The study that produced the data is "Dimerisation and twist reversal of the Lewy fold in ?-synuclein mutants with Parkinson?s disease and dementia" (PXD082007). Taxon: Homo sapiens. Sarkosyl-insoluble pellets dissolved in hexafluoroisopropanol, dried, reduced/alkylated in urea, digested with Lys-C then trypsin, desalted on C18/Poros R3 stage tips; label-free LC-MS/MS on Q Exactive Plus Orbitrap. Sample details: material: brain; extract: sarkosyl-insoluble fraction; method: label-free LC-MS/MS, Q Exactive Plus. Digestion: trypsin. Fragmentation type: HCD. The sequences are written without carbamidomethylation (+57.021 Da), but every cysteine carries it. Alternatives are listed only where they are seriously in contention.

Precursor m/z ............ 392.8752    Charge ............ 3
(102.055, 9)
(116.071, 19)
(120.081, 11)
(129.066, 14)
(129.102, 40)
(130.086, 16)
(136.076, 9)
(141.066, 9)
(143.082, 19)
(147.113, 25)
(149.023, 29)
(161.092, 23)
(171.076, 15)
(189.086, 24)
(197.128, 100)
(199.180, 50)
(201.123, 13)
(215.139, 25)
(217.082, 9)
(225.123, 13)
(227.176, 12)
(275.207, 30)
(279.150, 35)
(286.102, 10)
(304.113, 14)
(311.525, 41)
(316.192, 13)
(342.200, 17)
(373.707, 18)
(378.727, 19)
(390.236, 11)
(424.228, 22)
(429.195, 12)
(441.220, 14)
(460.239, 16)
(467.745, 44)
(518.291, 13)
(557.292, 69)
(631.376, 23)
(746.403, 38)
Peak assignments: a1 (102.06); y1-H2O (129.10); y1-NH3 (130.09); y1 (147.11); a2 (215.14); b2-H2O (225.12); y2 (275.21); STD-H2O internal (286.10); STD internal (304.11); y5^2+ (316.19); y6^2+ (373.71); y3 (390.24); y7^2+ (424.23); y8^2+ (467.75); y4 (518.29); y5 (631.38); y6 (746.40)
Candidates, best first:
* ELSTDLQDKK (confidence 99%)
Mods: none
Formula: C49H85N13O20
Calculated monoisotopic mass: 1175.6034 Da
Precursor mass error: +0.3 ppm
Share of listed intensity explained: 39%
Species: Homo sapiens
Observed mass: 1175.604 Da